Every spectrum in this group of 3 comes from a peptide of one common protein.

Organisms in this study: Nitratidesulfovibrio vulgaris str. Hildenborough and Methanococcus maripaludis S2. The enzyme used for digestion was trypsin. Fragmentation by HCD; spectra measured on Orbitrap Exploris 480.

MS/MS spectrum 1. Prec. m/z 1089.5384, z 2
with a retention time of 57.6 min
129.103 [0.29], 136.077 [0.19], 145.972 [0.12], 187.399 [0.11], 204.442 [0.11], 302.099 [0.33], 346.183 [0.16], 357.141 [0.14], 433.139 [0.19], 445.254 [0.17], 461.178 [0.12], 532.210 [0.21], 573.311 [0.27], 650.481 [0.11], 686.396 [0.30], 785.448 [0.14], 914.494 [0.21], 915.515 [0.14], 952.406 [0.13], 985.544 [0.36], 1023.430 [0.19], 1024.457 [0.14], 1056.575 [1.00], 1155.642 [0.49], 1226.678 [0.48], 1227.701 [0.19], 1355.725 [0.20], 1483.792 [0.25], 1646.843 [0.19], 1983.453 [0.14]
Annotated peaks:
* 346.183 = y3 +NGR
* 445.254 = y4 +V
* 573.311 = y5 +Q
* 686.396 = y6 +I
* 785.448 = y7 +V
* 914.494 = y8 +E
* 985.544 = y9 +A
* 1056.575 = y10 +A
* 1155.642 = y11 +V
* 1226.678 = y12 +A
* 1355.725 = y13 +E
* 1483.792 = y14 +Q
* 1646.843 = y15 +Y
* 302.099 = b3 +ADD
* 433.139 = b4 +M
* 532.210 = b5 +V
* 136.077 = imm Y
Best match: ADDMVYQEAVAAEVIQVNGR
Certainty: 99%
Competing matches: none

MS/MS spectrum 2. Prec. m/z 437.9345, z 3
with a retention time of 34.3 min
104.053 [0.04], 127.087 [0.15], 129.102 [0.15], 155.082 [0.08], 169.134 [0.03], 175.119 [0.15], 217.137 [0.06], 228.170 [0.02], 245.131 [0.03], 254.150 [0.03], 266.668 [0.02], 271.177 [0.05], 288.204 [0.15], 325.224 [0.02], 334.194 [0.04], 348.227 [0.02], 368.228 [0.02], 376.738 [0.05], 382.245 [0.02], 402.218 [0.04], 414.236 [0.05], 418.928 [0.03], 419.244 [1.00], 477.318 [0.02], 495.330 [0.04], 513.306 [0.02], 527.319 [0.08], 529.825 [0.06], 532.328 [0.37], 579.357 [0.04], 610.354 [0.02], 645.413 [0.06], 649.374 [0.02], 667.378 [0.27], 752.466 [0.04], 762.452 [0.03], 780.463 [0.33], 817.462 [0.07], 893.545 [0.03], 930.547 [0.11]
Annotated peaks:
* 175.119 = y1 +R
* 288.204 = y2 +L
* 419.244 = y3 +M
* 532.328 = y4 +I
* 266.668 = y4++
* 645.413 = y5 +L
* 817.462 = y7 +GD
* 930.547 = y8 +L
* 529.825 = y9++ +K
* 579.357 = y10++ +V
* 418.928 = y11+++ +P
* 155.082 = b2 +GP
* 254.150 = b3 +V
* 382.245 = b4 +K
* 495.330 = b5 +L
* 667.378 = b7 +GD
* 334.194 = b7++
* 780.463 = b8 +L
* 893.545 = b9 +I
* 271.177 = y2-NH3
* 402.218 = y3-NH3
* 477.318 = b5-H2O
* 649.374 = b7-H2O
* 762.452 = b8-H2O
* 127.087 = a2
* 752.466 = a8
* 217.137 = internal IM-CO
* 228.170 = internal VK
* 245.131 = internal IM
* 325.224 = internal PVK
* 414.236 = internal KLGD
* 610.354 = internal PVKLGD
* 104.053 = imm M
Best match: GPVKLGDLIMLR
Certainty: 99%
Competing matches: none

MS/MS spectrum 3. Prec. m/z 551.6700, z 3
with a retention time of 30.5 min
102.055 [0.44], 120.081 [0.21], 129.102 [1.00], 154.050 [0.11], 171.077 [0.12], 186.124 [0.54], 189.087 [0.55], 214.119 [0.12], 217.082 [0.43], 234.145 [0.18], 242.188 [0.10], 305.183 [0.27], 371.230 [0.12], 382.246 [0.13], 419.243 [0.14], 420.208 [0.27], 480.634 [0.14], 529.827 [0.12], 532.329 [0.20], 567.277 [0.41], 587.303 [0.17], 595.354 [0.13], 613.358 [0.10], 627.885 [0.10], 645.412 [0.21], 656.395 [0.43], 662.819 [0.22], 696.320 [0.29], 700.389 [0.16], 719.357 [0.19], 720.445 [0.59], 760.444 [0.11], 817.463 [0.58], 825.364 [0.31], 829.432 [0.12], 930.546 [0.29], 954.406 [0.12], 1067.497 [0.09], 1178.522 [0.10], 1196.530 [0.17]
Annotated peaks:
* 419.243 = y3 +MLR
* 532.329 = y4 +I
* 645.412 = y5 +L
* 760.444 = y6 +D
* 817.463 = y7 +G
* 930.546 = y8 +L
* 529.827 = y9++ +K
* 627.885 = y11++ +PV
* 656.395 = y12++ +G
* 720.445 = y13++ +K
* 480.634 = y13+++
* 214.119 = b2 +NV
* 595.354 = b6
* 186.124 = a2
* 382.246 = internal VKGP
Best match: NVKGPVKLGDLIMLR
Certainty: 99%
Competing matches: none
Likely co-fragmented peptide: SEIKELEEEFDASK [z=3] - b2 217.082, y2 234.145, y3 305.183, y4 420.208, y5 567.277, b5 587.303, y6 696.320, b6 700.389, y7 825.364, b7 829.432, y8 954.406, y9 1067.497, y10 1196.530

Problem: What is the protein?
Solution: Small ribosomal subunit protein eS28 (rps28e, Q6LZI8, Methanococcus maripaludis).

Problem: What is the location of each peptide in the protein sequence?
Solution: ADDMVYQEAVAAEVIQVNGR (2-21), NVKGPVKLGDLIMLR (48-62), GPVKLGDLIMLR (51-62).

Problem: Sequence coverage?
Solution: Sequence coverage: 35/76 residues, 46%.